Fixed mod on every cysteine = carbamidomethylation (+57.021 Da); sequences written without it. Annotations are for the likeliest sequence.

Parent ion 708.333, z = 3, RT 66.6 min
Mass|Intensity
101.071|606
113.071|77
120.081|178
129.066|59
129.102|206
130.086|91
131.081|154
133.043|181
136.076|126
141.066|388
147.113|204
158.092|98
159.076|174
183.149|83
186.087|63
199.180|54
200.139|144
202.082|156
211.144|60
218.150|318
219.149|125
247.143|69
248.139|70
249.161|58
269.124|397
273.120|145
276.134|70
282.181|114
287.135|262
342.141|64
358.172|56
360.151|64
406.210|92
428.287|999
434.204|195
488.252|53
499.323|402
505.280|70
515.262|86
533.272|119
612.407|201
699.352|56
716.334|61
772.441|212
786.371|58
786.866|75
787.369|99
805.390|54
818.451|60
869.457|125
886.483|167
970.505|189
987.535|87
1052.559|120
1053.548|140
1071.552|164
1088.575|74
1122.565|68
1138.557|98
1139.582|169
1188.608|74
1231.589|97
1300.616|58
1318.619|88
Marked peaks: none
Match: none found

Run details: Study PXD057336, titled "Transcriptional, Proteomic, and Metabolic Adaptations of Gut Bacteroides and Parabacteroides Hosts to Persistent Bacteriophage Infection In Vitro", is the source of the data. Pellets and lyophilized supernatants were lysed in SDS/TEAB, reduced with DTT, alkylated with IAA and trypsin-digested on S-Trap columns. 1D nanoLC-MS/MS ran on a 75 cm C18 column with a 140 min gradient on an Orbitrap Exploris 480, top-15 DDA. Peptides were generated by digestion with trypsin. The fragmentation method was HCD, and the measurements were made on Orbitrap Exploris 480.